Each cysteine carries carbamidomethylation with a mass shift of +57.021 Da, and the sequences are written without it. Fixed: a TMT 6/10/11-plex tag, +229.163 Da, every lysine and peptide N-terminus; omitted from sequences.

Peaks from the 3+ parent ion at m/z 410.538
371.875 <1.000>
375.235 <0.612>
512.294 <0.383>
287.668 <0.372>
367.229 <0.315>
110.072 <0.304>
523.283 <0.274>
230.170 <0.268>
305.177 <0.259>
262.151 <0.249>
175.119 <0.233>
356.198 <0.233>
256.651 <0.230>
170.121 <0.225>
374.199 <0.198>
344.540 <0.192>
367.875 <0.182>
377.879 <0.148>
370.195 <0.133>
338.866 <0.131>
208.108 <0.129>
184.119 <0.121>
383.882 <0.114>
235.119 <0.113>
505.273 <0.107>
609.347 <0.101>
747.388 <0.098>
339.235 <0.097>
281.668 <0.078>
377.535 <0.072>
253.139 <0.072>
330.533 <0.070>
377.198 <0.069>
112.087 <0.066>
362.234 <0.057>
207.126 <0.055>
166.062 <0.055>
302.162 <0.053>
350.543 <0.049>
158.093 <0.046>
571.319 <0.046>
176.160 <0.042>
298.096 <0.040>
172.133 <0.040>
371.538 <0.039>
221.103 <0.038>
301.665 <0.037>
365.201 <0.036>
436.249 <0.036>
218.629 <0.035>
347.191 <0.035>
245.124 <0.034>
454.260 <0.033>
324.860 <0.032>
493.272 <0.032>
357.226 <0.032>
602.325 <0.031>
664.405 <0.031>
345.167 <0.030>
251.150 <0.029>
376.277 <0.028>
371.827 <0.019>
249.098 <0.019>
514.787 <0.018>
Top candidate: HSS(ph)PHISR - 80% / HS(ph)SPHISR - 15%
Protein match: Cyclin-T2 (Ccnt2, Q7TQK0) | Position in protein: 547-554 | Organism: Mus musculus
Ions assigned for the first candidate: 110.072 = Imm-H; 112.087 = Imm-R-NH3; 158.093 = y1-NH3; 175.119 = y1; 184.119 = b1++; 207.126 = int. PH-CO; 218.629 = b2-H2O++; 230.170 = whole tag; 235.119 = int. PH; 245.124 = y2-NH3; 251.150 = int. HI; 256.651 = y4++; 262.151 = y2; 305.177 = y5++; 339.235 = a1; 357.226 = y3-H2O; 367.229 = b1; 375.235 = y3; 377.879 = prec-H3PO4+++; 436.249 = b2-H2O; 454.260 = b2; 512.294 = y4; 523.283 = b3-H3PO4; 609.347 = y5

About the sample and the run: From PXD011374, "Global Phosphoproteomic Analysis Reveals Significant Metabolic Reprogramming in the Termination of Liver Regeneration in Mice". The specimen is from Mus musculus. Digestion was done with trypsin. The instrument was Q Exactive Plus, and the fragmentation method was HCD.